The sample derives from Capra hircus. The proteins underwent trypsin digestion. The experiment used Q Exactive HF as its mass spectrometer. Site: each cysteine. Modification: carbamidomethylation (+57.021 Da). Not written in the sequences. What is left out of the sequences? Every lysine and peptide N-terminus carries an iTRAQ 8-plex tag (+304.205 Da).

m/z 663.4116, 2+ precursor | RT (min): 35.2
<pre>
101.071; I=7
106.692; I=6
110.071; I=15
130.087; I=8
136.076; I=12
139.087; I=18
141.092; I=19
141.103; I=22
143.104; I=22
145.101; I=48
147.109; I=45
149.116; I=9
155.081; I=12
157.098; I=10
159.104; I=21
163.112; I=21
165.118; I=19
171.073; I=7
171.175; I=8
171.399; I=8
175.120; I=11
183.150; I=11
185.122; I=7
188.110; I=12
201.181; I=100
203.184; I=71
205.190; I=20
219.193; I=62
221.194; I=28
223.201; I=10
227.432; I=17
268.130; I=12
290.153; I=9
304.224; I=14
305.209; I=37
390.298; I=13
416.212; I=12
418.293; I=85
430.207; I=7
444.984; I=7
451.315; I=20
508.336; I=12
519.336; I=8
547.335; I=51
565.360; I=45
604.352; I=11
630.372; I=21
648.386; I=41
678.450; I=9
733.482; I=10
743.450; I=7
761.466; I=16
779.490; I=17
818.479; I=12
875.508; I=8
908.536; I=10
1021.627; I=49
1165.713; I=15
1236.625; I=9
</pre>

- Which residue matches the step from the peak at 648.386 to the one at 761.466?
  The residue matching the gap of 113.080 is leucine or isoleucine (L/I), residue mass 113.084.

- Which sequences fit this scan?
  #1 LETIGGK: 99%

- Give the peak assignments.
  451.315 y1; 508.336 y2; 565.360 y3; 678.450 y4; 779.490 y5; 908.536 y6; 418.293 b1; 547.335 b2; 648.386 b3; 761.466 b4; 818.479 b5; 875.508 b6; 630.372 b3-H2O; 743.450 b4-H2O; 390.298 a1; 519.336 a2; 305.209 cleaved tag

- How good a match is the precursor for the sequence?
  Calculated m/z 663.4161 implies an error of -6.7 ppm.